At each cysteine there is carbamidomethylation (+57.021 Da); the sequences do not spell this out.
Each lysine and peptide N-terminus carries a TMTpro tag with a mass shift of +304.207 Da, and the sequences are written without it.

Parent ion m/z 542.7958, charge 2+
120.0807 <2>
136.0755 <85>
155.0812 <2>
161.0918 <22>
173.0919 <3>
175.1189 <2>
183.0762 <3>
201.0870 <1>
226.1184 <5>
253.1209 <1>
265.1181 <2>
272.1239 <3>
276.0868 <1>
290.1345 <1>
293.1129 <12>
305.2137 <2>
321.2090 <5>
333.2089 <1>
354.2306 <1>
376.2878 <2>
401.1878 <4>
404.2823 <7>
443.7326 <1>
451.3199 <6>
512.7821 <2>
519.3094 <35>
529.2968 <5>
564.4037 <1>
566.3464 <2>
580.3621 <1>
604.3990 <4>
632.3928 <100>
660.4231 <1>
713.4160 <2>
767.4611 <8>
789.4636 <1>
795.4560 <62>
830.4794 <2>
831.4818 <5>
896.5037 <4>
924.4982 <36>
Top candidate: VDLYEAA (0.95)
Chemical formula: C43[13C]7H78N8[15N]2O16 | Mass error: -0.2 ppm | Matched intensity: 88% | Cleavages seen: 5 of 6 | Source protein: Prostaglandin E synthase 2 (Ptges2, Q8BWM0) | Specificity: one end was not made by the enzyme
What each peak is: 632.3928 = b3, 136.0755 = imm. Y, 795.4560 = b4, 924.4982 = b5, 519.3094 = b2, 161.0918 = y2, 293.1129 = int(YE), 767.4611 = a4, 404.2823 = b1, 604.3990 = a3, 896.5037 = a5, 272.1239 = y3-H2O, 183.0762 = int(EA-H2O), 173.0919 = int(EA-CO), 265.1181 = int(YE-CO), 305.2137 = cleaved tag, 376.2878 = a1, 201.0870 = int(EA), 290.1345 = y3

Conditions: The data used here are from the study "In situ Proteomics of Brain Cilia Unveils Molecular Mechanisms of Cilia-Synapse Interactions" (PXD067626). The sample derives from Mus musculus. Sample conditions: extract: streptavidin-enriched biotinylated proteins; fraction: fraction 2. Digestion was done with trypsin. The peptide ions were fragmented by HCD.